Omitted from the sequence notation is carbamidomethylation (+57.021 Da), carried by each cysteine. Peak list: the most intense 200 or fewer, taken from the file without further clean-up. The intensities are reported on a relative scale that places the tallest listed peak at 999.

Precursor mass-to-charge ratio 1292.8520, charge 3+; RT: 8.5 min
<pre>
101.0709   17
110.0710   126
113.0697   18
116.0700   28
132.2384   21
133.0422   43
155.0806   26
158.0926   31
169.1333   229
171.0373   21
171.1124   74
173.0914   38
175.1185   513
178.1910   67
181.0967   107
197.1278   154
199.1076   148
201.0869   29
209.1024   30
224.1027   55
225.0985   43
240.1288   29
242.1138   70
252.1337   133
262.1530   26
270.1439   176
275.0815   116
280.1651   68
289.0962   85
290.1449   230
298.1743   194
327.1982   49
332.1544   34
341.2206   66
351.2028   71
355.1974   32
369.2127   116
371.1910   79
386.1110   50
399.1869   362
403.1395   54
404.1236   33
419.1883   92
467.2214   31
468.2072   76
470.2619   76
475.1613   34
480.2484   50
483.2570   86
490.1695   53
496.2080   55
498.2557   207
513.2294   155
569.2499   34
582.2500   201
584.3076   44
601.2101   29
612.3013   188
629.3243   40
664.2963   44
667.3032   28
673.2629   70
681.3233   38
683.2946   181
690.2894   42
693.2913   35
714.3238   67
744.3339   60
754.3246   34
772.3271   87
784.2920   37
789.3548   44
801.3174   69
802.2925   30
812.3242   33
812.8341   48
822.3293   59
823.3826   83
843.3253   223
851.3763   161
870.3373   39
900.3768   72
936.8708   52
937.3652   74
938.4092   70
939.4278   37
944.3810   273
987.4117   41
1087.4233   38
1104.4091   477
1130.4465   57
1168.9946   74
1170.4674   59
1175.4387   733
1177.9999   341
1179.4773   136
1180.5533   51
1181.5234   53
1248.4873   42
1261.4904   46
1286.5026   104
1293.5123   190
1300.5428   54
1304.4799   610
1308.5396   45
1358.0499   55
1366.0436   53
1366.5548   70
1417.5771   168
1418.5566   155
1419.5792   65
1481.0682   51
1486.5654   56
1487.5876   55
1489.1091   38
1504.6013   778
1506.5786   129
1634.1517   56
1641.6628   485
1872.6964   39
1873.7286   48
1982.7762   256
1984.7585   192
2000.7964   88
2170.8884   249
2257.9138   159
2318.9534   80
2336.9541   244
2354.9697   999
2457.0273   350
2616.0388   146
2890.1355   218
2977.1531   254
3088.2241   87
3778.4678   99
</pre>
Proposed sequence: VPTAENCQSCNCTPSGIQCAHSLEACTCTYEDR
Confidence in the match: 0.99
Alternative assignments: none
Mods: only the fixed ones; Chemical formula: C151H238N48O60S6; Share of listed intensity explained: 77%; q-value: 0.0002; Measured neutral mass: 3875.534 Da; Order taken from the database: V1-P2, C10-N11, C12-T13, G16-I17, C19-A20
Peaks accounted for: 2354.9697 y20, 1504.6013 y12, 1175.4387 y9, 1304.4799 y10, 175.1185 y1, 1641.6628 y13, 1104.4091 y8, 399.1869 internal-PTAE, 1177.9999 y20^2+, 944.3810 y7, 1982.7762 y16-H2O, 2977.1531 y25, 2170.8884 y18, 2336.9541 y20-H2O, 290.1449 y2, 169.1333 a2, 843.3253 y6, 2890.1355 y24, 498.2557 b5, 582.2500 y4, 298.1743 b3, 612.3013 b6, 683.2946 y5, 270.1439 internal-PTA, 1417.5771 y11, 2257.9138 y19, 513.2294 internal-PTAEN, 197.1278 b2, 199.1076 internal-PT, 2616.0388 y22, 252.1337 internal-PTA-H2O, 110.0710 imm. H, 275.0815 internal-NC, 369.2127 b4, 181.0967 internal-PT-H2O, 419.1883 y3, 2000.7964 y16, 772.3271 b7, 3088.2241 y26-NH3, 483.2570 internal-PSGIQ, 289.0962 internal-CQ, 470.2619 a5, 1168.9946 y20-H2O^2+, 171.1124 internal-GI, 937.3652 y15^2+ isotope, 900.3768 b8, 351.2028 b4-H2O, 242.1138 internal-PSG, 673.2629 internal-PTAENC, 280.1651 b3-H2O, 744.3339 a7, 1486.5654 y12-H2O, 224.1027 internal-PSG-H2O, 1487.5876 y12-NH3, 403.1395 internal-NCQ, 490.1695 internal-NCQS, 936.8708 y15^2+, 386.1110 internal-ENC-H2O, 480.2484 b5-H2O, 812.8341 y13-NH3^2+, 1261.4904 b11, 1308.5396 y22^2+, 225.0985 internal-HS, 133.0422 imm. C(cam), 987.4117 b9, 1872.6964 y15, 1489.1091 y25^2+, 173.0914 internal-TA, 754.3246 b7-H2O, 475.1613 internal-AENC, 812.3242 y13-H2O^2+, 404.1236 internal-ENC, 355.1974 internal-PSGI, 158.0926 y1-NH3, 467.2214 internal-HSLE, 209.1024 internal-AH, 201.0869 internal-AE, 155.0806 internal-TA-H2O, 101.0709 imm. Q

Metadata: Experimental condition: material: cells. Proteolysis: trypsin. Recorded on Orbitrap Fusion Lumos.